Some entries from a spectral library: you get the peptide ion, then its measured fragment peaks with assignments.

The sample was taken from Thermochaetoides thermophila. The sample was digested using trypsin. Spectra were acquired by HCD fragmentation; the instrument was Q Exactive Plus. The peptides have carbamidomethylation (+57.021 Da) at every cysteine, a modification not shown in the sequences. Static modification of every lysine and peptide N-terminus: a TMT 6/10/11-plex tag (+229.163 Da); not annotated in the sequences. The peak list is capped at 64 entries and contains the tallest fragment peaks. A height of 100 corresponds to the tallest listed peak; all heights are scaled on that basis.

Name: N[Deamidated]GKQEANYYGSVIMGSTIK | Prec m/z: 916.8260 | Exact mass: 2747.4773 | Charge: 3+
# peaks
> 136.08 : 8 "imm(Y)"
> 173.46 : 6
> 173.47 : 15
> 176.16 : 5
> 230.17 : 49 "intact tag"
> 248.18 : 31
> 273.21 : 7
> 345.20 : 100 "b1+"
> 376.27 : 54 "y1+"
> 489.36 : 23 "y2+"
> 508.79 : 18 "b5++"
> 544.31 : 7 "b6++"
> 587.33 : 7
> 590.41 : 22 "y3+"
> 601.33 : 41 "b7++"
> 668.87 : 27
> 677.44 : 23 "y4+"
> 682.86 : 48 "b8++"
> 685.48 : 6
> 734.46 : 92 "y5+"
> 750.40 : 15
> 764.39 : 41 "b9++"
> 792.91 : 36 "b10++"
> 814.42 : 5
> 822.42 : 19
> 827.42 : 33 "b11-H2O++"
> 827.92 : 40 "b11-H2O++ isotope"
> 835.92 : 5
> 836.42 : 88 "b11++"
> 857.47 : 8
> 862.95 : 6
> 863.45 : 8
> 865.50 : 100 "y6+"
> 871.96 : 21
> 872.46 : 29
> 876.95 : 33 "b12-H2O++"
> 885.96 : 64 "b12++"
> 896.15 : 6
> 896.49 : 68
> 908.99 : 11
> 910.83 : 6 "p-H2O+++"
> 911.16 : 15 "p-NH3+++"
> 942.50 : 47 "b13++"
> 978.58 : 59 "y7+"
> 1008.02 : 14 "b14++"
> 1016.57 : 5 "b5+"
> 1020.53 : 6
> 1037.02 : 8
> 1077.66 : 12 "y8+"
> 1080.55 : 5
> 1122.06 : 7 "b17-NH3++"
> 1164.69 : 7 "y9+"
> 1179.61 : 5
> 1188.13 : 12
> 1201.66 : 6 "b7+"
> 1202.65 : 29 "y18++"
> 1203.15 : 54 "y18++ isotope"
> 1220.64 : 6
> 1221.71 : 28 "y10+"
> 1260.67 : 10
> 1265.67 : 5
> 1287.67 : 7
> 1296.18 : 23
> 1384.76 : 9 "y11+"
$$$$
Probability: 99%

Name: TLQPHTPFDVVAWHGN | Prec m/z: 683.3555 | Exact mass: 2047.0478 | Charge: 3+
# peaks
> 110.07 : 73 "imm(H)"
> 120.08 : 17 "imm(F)"
> 136.08 : 19
> 159.09 : 27 "imm(W)"
> 173.47 : 26
> 175.12 : 10
> 183.15 : 10
> 195.09 : 10 "int. HG"
> 207.12 : 24 "int. PH-CO"
> 230.17 : 47 "intact tag"
> 235.12 : 10 "int. PH"
> 248.18 : 54
> 286.68 : 12
> 327.14 : 37 "y3+"
> 359.03 : 19
> 360.15 : 17 "int. PFD"
> 365.24 : 14
> 376.27 : 51
> 381.23 : 8
> 389.74 : 65
> 403.74 : 26 "b5++"
> 429.09 : 11
> 431.26 : 17
> 432.25 : 12
> 440.27 : 10
> 444.30 : 21 "b2+"
> 454.26 : 40 "b6++"
> 459.22 : 13 "int. PFDV"
> 473.33 : 18
> 513.22 : 11 "y4+"
> 544.37 : 9 "a3+"
> 570.38 : 10
> 572.36 : 100 "b3+"
> 584.26 : 13 "y5+"
> 619.36 : 10
> 624.83 : 11 "b9-H2O++"
> 629.33 : 14 "int. PFDVVA"
> 633.84 : 29 "b9++"
> 671.39 : 42
> 674.37 : 15 "b10-H2O++"
> 677.35 : 9 "p-H2O+++"
> 677.68 : 14 "p-NH3+++"
> 690.36 : 16
> 722.40 : 12
> 723.90 : 17 "b11-H2O++"
> 732.91 : 14 "b11++"
> 733.40 : 15
> 759.42 : 23 "b12-H2O++"
> 767.45 : 9
> 768.42 : 22 "b12++"
> 803.44 : 21
> 804.44 : 24
> 806.47 : 18 "b5+"
> 831.97 : 11
> 881.53 : 13
> 897.43 : 10 "y8+"
> 907.52 : 15 "b6+"
> 915.46 : 11
> 932.46 : 10
> 942.45 : 12
> 957.47 : 14
> 1141.54 : 26 "y10+"
> 1167.59 : 19
> 1209.71 : 13
$$$$
Probability: 99%